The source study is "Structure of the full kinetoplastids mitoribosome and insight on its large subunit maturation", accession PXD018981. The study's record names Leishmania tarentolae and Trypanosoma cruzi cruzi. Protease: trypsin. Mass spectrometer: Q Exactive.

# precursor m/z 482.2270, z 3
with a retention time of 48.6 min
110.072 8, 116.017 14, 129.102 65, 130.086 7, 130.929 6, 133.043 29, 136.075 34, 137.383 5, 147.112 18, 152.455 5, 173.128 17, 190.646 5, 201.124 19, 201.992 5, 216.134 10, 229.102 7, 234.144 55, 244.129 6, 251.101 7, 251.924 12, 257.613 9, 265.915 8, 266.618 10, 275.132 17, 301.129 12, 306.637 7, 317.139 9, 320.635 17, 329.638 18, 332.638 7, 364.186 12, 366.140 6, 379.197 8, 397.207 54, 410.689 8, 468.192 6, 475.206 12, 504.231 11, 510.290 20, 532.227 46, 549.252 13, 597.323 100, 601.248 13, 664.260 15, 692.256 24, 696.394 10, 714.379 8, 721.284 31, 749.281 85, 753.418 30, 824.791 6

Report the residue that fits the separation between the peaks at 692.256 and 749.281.
The spacing of 57.025 matches glycine (G), whose residue mass is 57.021.

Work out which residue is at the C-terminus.
It is lysine (K).

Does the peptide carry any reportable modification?
Yes. Mods: carbamidomethylation on C1 and carbamidomethylation on C6.

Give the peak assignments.
  147.112 y1
  234.144 y2
  397.207 y3
  510.290 y4
  597.323 y5
  696.394 y6
  753.418 y7
  317.139 b2
  475.206 b4
  532.227 b5
  266.618 b5 2+
  692.256 b6
  749.281 b7
  468.192 b9 2+
  129.102 y1-H2O
  130.086 y1-NH3
  216.134 y2-H2O
  379.197 y3-H2O
  229.102 b4-H2O 2+
  257.613 b5-H2O 2+
  366.140 b7-H2O 2+
  133.043 a1
  504.231 a5
  664.260 a6
  721.284 a7
  173.128 internal SL-CO
  201.124 internal SL
  244.129 internal GVS
  251.101 internal YS
  364.186 internal SLY
  136.075 immonium Y

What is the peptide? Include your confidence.
C[+57.0215]RGTGC[+57.0215]GVSLYSK (0.99)

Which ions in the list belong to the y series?
y1, y2, y3, y4, y5, y6 and y7.

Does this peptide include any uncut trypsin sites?
Cleavage did not occur after R2; the total is 1.